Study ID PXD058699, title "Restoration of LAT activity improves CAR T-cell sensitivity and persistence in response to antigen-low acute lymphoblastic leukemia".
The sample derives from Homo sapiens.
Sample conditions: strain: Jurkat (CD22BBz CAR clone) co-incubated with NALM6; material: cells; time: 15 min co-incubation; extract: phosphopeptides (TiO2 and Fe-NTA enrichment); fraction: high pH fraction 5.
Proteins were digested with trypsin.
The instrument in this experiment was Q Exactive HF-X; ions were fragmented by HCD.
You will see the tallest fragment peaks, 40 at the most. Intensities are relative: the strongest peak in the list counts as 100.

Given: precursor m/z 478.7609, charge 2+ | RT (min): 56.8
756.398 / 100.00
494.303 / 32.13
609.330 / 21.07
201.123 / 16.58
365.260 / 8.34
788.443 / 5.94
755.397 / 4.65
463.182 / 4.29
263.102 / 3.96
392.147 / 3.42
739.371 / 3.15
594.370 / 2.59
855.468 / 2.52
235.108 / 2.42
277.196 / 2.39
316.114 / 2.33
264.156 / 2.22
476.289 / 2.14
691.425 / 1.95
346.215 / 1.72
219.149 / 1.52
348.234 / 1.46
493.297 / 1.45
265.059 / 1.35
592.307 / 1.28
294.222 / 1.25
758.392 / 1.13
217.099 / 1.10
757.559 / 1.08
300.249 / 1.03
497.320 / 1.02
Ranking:
- TVFDEAIR(+6.02), 99%
PTMs: a heavy SILAC label on R8
Monoisotopic mass: 955.5070 Da
Mass error: +0.2 ppm
Intensity explained: 88%
Cleavages seen: 6 of 7
Neutral mass: 955.507 Da
Residues whose order the peaks leave open: I7-R8
Annotated peaks:
| m/z | ion |
|---|---|
| 201.123 | b2+ |
| 235.108 | int. FD-CO |
| 263.102 | int. FD |
| 277.196 | y2-NH3+ |
| 294.222 | y2+ |
| 316.114 | int. DEA |
| 348.234 | y3-NH3+ |
| 365.260 | y3+ |
| 392.147 | int. FDE |
| 463.182 | int. FDEA |
| 476.289 | y4-H2O+ |
| 494.303 | y4+ |
| 592.307 | y5-NH3+ |
| 609.330 | y5+ |
| 739.371 | y6-NH3+ |
| 756.398 | y6+ |
| 855.468 | y7+ |